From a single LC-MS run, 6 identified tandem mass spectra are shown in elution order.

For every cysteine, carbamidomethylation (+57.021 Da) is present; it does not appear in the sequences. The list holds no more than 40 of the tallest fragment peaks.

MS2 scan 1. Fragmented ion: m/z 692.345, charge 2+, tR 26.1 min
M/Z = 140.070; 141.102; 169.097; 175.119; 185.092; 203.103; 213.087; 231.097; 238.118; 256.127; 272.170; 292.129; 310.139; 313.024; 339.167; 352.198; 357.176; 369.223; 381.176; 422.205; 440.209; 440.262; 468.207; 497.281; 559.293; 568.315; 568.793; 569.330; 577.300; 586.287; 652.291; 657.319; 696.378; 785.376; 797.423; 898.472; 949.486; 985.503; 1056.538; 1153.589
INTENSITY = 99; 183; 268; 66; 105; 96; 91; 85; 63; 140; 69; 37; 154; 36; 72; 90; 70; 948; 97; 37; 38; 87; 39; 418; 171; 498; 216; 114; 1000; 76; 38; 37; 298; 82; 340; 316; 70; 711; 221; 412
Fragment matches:
175.119 y(1) +R
272.170 y(2) +P
369.223 y(3) +P
440.262 y(4) +A
497.281 y(5) +G
568.315 y(6) +A
696.378 y(7) +Q
797.423 y(8) +T
898.472 y(9) +T
985.503 y(10) +S
1056.538 y(11) +A
1153.589 y(12) +P
577.300 y(12)^2
231.097 b(2) +Q[+0.9840]T
352.198 y(3)-NH3
568.793 y(12)-NH3^2
213.087 b(2)-H2O
310.139 b(3)-H2O
381.176 b(4)-H2O
468.207 b(5)-H2O
203.103 a(2)
141.102 int. PA-CO
169.097 int. PA
238.118 int. PAS-H2O
256.127 int. PAS
357.176 int. TPAS
Assignment: Q[+0.9840]TPASTTQAGAPPR, 99%
PTMs: deamidation on Q1; Bonds covered: 12 of 13

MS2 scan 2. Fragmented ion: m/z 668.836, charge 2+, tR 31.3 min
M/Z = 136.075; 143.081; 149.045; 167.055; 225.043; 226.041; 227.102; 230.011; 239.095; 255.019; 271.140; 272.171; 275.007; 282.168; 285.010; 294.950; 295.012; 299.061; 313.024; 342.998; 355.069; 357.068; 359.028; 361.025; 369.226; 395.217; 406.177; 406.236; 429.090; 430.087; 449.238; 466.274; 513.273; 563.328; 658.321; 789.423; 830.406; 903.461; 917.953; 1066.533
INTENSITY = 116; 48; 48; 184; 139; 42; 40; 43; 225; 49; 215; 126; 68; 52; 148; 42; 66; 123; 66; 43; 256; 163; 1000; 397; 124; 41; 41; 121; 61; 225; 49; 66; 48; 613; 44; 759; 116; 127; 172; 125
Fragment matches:
272.171 y(2) +PR
369.226 y(3) +P
466.274 y(4) +P
563.328 y(5) +P
789.423 y(7) +PE
395.217 y(7)^2
903.461 y(8) +N
1066.533 y(9) +Y
143.081 b(2) +AA
271.140 b(3) +Q
136.075 imm Y
Assignment: AAQYNPEPPPPR, 99%
PTMs: none; Bonds covered: 8 of 11

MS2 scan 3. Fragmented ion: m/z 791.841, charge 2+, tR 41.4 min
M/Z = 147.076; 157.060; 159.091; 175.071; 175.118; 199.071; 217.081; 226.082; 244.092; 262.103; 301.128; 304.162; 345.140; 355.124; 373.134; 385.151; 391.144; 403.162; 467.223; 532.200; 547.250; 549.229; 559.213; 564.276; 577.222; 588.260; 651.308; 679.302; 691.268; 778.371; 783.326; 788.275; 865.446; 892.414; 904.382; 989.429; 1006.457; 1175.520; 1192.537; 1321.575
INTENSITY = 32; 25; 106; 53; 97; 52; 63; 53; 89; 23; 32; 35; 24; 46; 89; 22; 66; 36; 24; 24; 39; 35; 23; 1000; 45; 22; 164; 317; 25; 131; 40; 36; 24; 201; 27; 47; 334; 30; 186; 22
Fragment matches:
175.118 y(1) +R
304.162 y(2) +E
467.223 y(3) +Y
564.276 y(4) +P
679.302 y(5) +D
778.371 y(6) +V
892.414 y(7) +N
1006.457 y(8) +N
1192.537 y(9) +W
1321.575 y(10) +E
175.071 b(2) +SS
262.103 b(3) +S
391.144 b(4) +E
577.222 b(5) +W
691.268 b(6) +N
904.382 b(8) +NV
547.250 y(4)-NH3
989.429 y(8)-NH3
588.260 y(9)-NH3^2
157.060 b(2)-H2O
244.092 b(3)-H2O
373.134 b(4)-H2O
559.213 b(5)-H2O
788.275 b(7)-NH3
147.076 a(2)
549.229 a(5)
783.326 precursor-NH3^2
199.071 int. SE-H2O
217.081 int. SE
301.128 int. WN
385.151 int. SEW-H2O
403.162 int. SEW
159.091 imm W
Assignment: SSSEWNNVDPYER, 99%
PTMs: none; Bonds covered: 11 of 12

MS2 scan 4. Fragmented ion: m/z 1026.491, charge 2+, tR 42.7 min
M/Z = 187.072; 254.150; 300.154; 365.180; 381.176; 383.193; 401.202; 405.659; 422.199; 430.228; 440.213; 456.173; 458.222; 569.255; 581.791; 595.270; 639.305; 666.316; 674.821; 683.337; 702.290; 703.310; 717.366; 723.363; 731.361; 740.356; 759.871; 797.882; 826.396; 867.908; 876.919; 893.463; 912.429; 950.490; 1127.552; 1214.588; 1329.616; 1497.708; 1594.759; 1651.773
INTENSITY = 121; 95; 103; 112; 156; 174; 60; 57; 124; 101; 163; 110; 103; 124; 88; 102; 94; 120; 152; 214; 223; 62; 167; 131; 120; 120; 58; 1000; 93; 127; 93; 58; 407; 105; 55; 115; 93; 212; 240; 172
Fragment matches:
702.290 y(7)
912.429 y(9) +PI
1127.552 y(11) +SK
1214.588 y(12) +S
1329.616 y(13) +D
1497.708 y(15) +PA
1594.759 y(16) +P
797.882 y(16)^2
1651.773 y(17) +G
826.396 y(17)^2
876.919 y(18)^2 +T
187.072 b(2) +EG
300.154 b(3) +I
401.202 b(4) +T
458.222 b(5) +G
723.363 b(8) +PPA
867.908 b(18)^2
740.356 y(15)-H2O^2
383.193 b(4)-H2O
440.213 b(5)-H2O
430.228 a(5)
381.176 int. PPAD
595.270 int. PIGPDD
Assignment: EGITGPPADSSKPIGPDDAID, 99%
PTMs: none; Bonds covered: 11 of 20

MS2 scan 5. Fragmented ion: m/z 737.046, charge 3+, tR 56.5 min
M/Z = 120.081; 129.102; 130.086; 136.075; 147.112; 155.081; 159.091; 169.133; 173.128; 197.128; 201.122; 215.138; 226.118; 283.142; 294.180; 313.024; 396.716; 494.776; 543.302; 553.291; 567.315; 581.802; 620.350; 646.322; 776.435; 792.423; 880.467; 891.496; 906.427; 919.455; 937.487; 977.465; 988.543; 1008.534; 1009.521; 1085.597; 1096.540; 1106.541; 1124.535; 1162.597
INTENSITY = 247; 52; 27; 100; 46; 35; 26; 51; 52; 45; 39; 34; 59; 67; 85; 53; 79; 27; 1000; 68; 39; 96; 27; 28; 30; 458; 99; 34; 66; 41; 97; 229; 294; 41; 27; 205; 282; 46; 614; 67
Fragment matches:
147.112 y(1) +K
567.315 y(5)
792.423 y(7) +PQ
396.716 y(7)^2
891.496 y(8) +V
988.543 y(9) +P
494.776 y(9)^2
1085.597 y(10) +P
543.302 y(10)^2
906.427 b(8)
977.465 b(9) +A
1124.535 b(10) +F
129.102 y(1)-H2O
130.086 y(1)-NH3
1096.540 a(10)
169.133 int. PV-CO
173.128 int. SL-CO
197.128 int. PV
201.122 int. SL
215.138 int. TL
226.118 int. PQ
294.180 int. PPV
646.322 int. PQSLGY
120.081 imm F
136.075 imm Y
Assignment: SGTLFRDEAFPPVPQSLGYK, 90%
PTMs: none; Bonds covered: 8 of 19

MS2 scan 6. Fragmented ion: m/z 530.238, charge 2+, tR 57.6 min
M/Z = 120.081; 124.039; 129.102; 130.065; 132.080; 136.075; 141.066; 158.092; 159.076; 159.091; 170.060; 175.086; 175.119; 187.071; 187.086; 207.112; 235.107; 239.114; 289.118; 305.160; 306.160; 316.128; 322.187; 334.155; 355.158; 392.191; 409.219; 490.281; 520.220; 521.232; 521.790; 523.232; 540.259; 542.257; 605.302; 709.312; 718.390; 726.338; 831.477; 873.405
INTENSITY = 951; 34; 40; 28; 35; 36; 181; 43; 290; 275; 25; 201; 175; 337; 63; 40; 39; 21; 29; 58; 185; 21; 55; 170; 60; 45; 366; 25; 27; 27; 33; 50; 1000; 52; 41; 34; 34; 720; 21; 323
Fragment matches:
175.119 y(1) +R
322.187 y(2) +F
409.219 y(3) +S
540.259 y(4) +M
726.338 y(5) +W
873.405 y(6) +F
187.071 b(2) +GE
520.220 b(4) +FW
158.092 y(1)-NH3
305.160 y(2)-NH3
392.191 y(3)-NH3
523.232 y(4)-NH3
709.312 y(5)-NH3
355.158 y(5)-NH3^2
316.128 b(3)-H2O
159.076 a(2)
521.232 precursor-H2O^2
207.112 int. SF-CO
235.107 int. SF
306.160 int. FW-CO
334.155 int. FW
120.081 imm F
159.091 imm W
Assignment: GEFWMSFR, 99%
PTMs: none; Bonds covered: 6 of 7

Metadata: This one is from Homo sapiens. Fragmentation technique: HCD.